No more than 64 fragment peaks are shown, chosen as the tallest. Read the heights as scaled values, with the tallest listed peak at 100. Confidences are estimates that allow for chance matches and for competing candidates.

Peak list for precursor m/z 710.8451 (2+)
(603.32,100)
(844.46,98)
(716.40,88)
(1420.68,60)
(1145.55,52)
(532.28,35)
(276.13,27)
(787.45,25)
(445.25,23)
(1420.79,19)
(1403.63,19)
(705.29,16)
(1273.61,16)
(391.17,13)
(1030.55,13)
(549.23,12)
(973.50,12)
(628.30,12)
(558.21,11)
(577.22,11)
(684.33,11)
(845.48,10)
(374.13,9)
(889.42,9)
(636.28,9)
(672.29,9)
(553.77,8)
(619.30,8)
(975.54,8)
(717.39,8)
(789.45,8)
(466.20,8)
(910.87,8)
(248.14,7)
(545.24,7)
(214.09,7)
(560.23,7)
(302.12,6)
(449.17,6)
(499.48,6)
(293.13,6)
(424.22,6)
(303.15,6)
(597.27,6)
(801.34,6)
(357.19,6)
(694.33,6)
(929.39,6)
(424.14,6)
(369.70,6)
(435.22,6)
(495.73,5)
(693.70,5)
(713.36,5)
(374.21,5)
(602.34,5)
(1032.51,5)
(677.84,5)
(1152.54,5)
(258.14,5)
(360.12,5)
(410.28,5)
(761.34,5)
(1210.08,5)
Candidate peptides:
* FQDGEGALASAQAR	0.99
Chemical formula: C59H93N19O22
Share of listed intensity explained: 67%
Backbone bonds with an ion: 11 of 13
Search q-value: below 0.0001
From protein: DctA-YdbH superfamily protein (CCNA_03665, A0A0H3CCS4)
Organism: Caulobacter vibrioides
Measured neutral mass: 1419.676 Da
Residues whose order the peaks leave open: Q12-R14
Peak assignments:
a2	248.14
b2	276.13
y3-NH3	357.19
b3-NH3	374.13
y3	374.21
b3	391.17
y4	445.25
y5	532.28
a5	549.23
b5	577.22
y6	603.32
y13-H2O++	628.30
b7	705.29
y7	716.40
y8	787.45
b8-NH3	801.34
y9	844.46
b9	889.42
y10	973.50
y12	1145.55
y13	1273.61
precursor	1420.68

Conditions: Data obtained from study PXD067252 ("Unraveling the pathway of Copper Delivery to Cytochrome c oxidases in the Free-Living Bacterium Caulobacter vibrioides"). Organism of origin: Caulobacter vibrioides NA1000. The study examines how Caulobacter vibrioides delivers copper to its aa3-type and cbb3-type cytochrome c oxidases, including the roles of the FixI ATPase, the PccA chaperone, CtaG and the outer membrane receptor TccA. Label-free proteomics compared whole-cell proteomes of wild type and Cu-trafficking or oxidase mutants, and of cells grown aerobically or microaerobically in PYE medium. Experimental condition: strain: NA1000; material: whole cells. Cleaved with trypsin. Spectra were acquired on timsTOF Pro.